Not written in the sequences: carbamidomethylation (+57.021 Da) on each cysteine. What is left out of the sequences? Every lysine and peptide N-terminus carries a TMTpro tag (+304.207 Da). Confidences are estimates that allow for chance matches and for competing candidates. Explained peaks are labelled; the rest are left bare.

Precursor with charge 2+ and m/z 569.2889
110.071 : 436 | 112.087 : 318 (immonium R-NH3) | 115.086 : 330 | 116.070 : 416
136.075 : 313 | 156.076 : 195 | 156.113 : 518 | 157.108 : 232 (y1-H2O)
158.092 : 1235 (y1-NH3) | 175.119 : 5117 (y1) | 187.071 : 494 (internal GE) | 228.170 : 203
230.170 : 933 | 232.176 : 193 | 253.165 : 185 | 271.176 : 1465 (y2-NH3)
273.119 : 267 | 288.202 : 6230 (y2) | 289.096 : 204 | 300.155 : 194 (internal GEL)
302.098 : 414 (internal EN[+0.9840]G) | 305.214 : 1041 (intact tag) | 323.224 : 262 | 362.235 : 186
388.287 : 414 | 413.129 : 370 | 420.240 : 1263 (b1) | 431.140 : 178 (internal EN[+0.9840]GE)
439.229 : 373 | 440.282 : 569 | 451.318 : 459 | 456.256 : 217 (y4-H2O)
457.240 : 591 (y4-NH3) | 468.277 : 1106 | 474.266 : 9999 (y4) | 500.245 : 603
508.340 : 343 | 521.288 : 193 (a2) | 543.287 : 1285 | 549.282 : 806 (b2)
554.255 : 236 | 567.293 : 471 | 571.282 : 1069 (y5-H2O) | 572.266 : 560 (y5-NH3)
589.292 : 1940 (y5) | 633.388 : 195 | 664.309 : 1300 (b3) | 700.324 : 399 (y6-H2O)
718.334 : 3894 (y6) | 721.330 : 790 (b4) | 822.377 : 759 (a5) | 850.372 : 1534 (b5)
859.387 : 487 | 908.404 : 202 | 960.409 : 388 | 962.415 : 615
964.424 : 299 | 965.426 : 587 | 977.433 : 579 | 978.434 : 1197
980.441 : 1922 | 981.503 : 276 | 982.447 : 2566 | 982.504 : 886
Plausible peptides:
- DEN[+0.9840]GELR (confident)
Molecular formula: C40[13C]7H77N11[15N]2O19 | Theoretical neutral mass: 1136.5634 Da | Explained intensity: 67% | Bonds covered: 6 of 6 | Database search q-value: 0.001 | Protein: Protein phosphatase 1G (Ppm1g, Q61074)

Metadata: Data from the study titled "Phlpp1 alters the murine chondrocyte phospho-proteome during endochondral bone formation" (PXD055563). Species of origin: Mus musculus. Recorded for this sample: material: chondrocytes; extract: total protein (unenriched); fraction: 10. The digest was prepared with trypsin. Run on Orbitrap Fusion Lumos.